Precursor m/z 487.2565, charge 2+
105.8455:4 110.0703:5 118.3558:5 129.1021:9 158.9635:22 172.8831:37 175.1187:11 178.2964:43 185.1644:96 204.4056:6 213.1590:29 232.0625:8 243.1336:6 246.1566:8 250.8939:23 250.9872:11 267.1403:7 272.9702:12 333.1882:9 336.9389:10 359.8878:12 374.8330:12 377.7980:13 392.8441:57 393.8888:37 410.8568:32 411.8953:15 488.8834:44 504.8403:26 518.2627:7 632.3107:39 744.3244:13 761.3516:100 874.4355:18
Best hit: VLENNASAR (prob. 99%)
Modified residues: none | Elemental formula: C39H68N14O15 | Mass error: -0.4 ppm | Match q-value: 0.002 | Observed mass: 972.498 Da
Labelled peaks:
175.1187 y1
185.1644 a2
213.1590 b2
243.1336 int(LE)
246.1566 y2
333.1882 y3
518.2627 y5
632.3107 y6
744.3244 y7-NH3
761.3516 y7
874.4355 y8

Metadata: The sample was sourced from Xenopus laevis. Experimental condition: material: egg extract replicating chromatin; fraction: band 07. Protease used: trypsin. The instrument used was Orbitrap Fusion Lumos.